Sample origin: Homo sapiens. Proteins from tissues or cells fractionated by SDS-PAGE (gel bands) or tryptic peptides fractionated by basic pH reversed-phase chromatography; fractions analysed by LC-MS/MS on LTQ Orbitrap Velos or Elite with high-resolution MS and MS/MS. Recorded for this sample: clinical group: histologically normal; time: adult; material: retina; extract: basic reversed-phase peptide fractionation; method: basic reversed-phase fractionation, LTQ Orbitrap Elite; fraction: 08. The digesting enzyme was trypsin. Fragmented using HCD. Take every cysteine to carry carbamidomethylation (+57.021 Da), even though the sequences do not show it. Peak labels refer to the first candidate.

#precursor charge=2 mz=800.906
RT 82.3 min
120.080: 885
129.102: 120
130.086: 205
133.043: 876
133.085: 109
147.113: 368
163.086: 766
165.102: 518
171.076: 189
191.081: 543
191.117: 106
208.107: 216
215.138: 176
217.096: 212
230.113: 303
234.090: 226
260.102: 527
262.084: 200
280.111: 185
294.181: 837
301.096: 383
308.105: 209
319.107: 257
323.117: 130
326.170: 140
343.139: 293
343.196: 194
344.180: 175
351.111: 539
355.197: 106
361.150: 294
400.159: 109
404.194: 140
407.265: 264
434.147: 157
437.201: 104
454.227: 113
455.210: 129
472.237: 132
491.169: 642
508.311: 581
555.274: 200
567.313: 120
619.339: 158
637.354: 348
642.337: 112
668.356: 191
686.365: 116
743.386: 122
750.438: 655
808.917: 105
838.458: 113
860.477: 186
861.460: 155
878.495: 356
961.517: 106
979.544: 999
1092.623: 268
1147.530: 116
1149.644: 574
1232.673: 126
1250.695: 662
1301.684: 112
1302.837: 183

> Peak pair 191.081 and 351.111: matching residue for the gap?
Measured gap 160.030 versus residue mass 160.031: a match to cysteine (C) with carbamidomethylation.

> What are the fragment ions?
m/z 979.544: y8
m/z 120.080: imm. F
m/z 133.043: imm. C(cam)
m/z 294.181: y2
m/z 163.086: a1
m/z 1250.695: y11
m/z 750.438: y6
m/z 491.169: b4-18
m/z 508.311: y4
m/z 1149.644: y10
m/z 191.081: b1
m/z 351.111: b2
m/z 301.096: CTG-18 internal
m/z 147.113: y1
m/z 878.495: y7
m/z 637.354: y5
m/z 230.113: TQ internal
m/z 1092.623: y9
m/z 407.265: y3
m/z 319.107: CTG internal
m/z 234.090: CT-28 internal
m/z 130.086: y1-17
m/z 262.084: CT internal
m/z 343.196: LTQ internal
m/z 215.138: LT internal
m/z 344.180: IET internal
m/z 619.339: y5-18
m/z 434.147: b3-18
m/z 326.170: IET-18 internal
m/z 472.237: TQIE internal
m/z 323.117: a2
m/z 129.102: y1-18

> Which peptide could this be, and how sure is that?
#1 [Carbamyl]-FCTGLTQIETLFK (0.99)

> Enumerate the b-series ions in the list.
b1 and b2.

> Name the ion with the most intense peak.
mz=979.544; ion=y8; description=the last 8 residues (TQIETLFK), charge 1+